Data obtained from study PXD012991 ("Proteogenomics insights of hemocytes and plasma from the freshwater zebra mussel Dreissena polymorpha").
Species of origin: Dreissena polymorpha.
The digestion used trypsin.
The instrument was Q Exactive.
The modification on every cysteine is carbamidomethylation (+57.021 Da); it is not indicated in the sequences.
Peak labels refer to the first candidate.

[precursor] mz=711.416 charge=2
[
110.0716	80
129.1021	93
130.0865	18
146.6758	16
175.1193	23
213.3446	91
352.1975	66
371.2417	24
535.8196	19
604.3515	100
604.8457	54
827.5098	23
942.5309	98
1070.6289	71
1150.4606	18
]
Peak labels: H immonium = 110.0716 | y1 = 175.1193 | b3 = 352.1975 | y3 = 371.2417 | y9^2+ = 535.8196 | y10^2+ = 604.3515 | y7 = 827.5098 | y8 = 942.5309 | y9 = 1070.6289
Interpretation: TLHKDQVTKPVR
Confidence: 0.99
Modified residues: none | Elemental formula: C62H108N20O18 | Monoisotopic mass: 1420.8150 Da | Matched intensity: 63% | Cleavages seen: 6 of 11 | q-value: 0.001 | From protein: Mitochondria-eating protein C-terminal domain-containing protein (DPMN_105756, A0A9D4QHR6) | Residues the ladder does not order: T1-L2, Q6-K9, P10-V11